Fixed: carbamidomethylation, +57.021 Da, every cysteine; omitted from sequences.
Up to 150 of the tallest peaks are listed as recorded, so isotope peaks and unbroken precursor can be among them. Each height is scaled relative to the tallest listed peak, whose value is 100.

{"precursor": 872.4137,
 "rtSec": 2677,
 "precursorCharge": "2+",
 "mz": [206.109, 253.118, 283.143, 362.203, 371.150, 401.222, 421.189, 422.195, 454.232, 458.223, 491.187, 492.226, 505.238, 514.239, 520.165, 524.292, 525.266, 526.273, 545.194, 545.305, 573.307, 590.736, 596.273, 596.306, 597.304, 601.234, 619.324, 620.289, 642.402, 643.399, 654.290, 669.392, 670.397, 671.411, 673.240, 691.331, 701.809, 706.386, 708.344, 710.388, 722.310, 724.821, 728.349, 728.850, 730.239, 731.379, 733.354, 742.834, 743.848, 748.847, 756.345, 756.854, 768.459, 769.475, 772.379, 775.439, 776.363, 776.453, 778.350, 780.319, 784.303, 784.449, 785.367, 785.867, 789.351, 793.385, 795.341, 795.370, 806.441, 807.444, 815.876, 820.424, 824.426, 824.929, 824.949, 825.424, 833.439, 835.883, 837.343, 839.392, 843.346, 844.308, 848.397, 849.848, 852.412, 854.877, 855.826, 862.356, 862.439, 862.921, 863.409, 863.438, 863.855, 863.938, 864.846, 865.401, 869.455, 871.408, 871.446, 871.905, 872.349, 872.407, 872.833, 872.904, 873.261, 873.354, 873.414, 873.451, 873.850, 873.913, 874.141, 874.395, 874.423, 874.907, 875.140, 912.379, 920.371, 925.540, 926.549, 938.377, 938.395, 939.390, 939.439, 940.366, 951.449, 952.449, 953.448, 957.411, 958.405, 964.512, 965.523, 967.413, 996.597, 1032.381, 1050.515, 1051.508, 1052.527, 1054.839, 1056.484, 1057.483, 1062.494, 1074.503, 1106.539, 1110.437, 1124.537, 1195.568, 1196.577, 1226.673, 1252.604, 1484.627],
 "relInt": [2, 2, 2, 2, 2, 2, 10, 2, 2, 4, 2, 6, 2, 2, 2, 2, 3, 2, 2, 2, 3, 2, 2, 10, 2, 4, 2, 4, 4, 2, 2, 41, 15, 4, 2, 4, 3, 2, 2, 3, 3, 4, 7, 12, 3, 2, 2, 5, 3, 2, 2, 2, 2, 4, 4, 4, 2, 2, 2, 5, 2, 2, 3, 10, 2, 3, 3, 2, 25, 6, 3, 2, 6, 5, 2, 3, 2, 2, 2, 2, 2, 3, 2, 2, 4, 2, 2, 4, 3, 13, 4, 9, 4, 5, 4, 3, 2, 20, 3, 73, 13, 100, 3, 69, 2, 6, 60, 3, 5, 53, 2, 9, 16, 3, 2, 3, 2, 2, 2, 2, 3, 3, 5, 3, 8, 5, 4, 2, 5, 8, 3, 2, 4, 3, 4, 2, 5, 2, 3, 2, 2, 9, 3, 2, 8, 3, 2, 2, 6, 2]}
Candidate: IFCAQCGTPLAYQSK [99%]
PTMs: only the fixed ones | Monoisotopic mass: 1742.8120 Da | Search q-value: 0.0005 | Measured neutral mass: 1742.813 Da
Ions assigned:
ion	m/z
y3	362.20
y4	525.27
y5	596.31
y7	806.44
y9	964.51
y10	1124.54
y11	1252.60
y14++	815.88
b3	421.19
b4	492.23
b5	620.29
b6	780.32
b7	837.34
b8	938.40
y10-H2O	1106.54
b8-H2O	920.37
precursor-H2O++	863.41
int CAQC	520.17
int PLAYQ	573.31
b3 isotope	422.20
y4 isotope	526.27
y5 isotope	597.30
y7 isotope	807.44
b8 isotope	939.39
y9 isotope	965.52

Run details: The analysed material came from Adineta vaga. Sample details: material: whole animal soluble protein extract. The digesting enzyme was trypsin. Recorded on timsTOF Pro.